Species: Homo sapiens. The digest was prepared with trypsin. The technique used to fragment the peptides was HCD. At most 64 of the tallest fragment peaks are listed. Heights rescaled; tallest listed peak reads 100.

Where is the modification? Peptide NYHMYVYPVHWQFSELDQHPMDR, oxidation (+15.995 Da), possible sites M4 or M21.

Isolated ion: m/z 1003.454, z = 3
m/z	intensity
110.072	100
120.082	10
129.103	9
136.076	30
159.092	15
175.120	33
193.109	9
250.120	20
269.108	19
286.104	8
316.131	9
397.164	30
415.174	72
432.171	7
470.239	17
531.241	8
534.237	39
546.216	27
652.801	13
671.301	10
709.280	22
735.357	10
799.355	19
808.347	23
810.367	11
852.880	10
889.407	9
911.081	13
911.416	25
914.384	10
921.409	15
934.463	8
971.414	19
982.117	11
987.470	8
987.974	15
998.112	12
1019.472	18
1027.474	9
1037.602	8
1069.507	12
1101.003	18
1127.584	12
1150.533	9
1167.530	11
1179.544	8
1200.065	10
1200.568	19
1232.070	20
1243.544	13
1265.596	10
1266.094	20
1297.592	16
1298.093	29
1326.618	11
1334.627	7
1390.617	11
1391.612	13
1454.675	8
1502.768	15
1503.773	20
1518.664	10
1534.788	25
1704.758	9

M21, not M4, is consistent with y4 at 534.237, b4 at 546.216 and b6 at 808.347. The site is M21: NYHMYVYPVHWQFSELDQHPM[+15.9949]DR.

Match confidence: 0.99
Marked peaks:
imm H: 110.072
b3: 415.174
y4: 534.237
y1: 175.120
b3-H2O: 397.164
imm Y: 136.076
y20++ M+1: 1298.093
b4: 546.216
y21+++ M+1: 911.416
b6: 808.347
b5: 709.280
a2: 250.120
y20-CH4SO++ M+1: 1266.094
y19++: 1232.070
int HM: 269.108
y6: 799.355
b7: 971.414
y19-CH4SO++ M+1: 1200.568
y16++: 1019.472
y17++: 1101.003
y4-CH4SO: 470.239
y20++: 1297.592
y14++: 921.409
y16-CH4SO++ M+1: 987.974
imm W: 159.092
b10++: 652.801
y21+++: 911.081
y11 M+1: 1391.612
y10: 1243.544
parent-CH4SO+++: 982.117
y11-CH4SO: 1326.618
y11: 1390.617
b9: 1167.530
y6-CH4SO: 735.357
y20-CH4SO++: 1265.596
y12: 1518.664
y13++: 852.880
y5: 671.301
imm F: 120.082
y7: 914.384
y19-CH4SO++: 1200.065
y18++: 1150.533
y14-CH4SO++: 889.407
y13: 1704.758
y8: 1027.474
int HMYV: 531.241
y10-CH4SO: 1179.544
y12-CH4SO: 1454.675
y16-CH4SO++: 987.470
int YHM: 432.171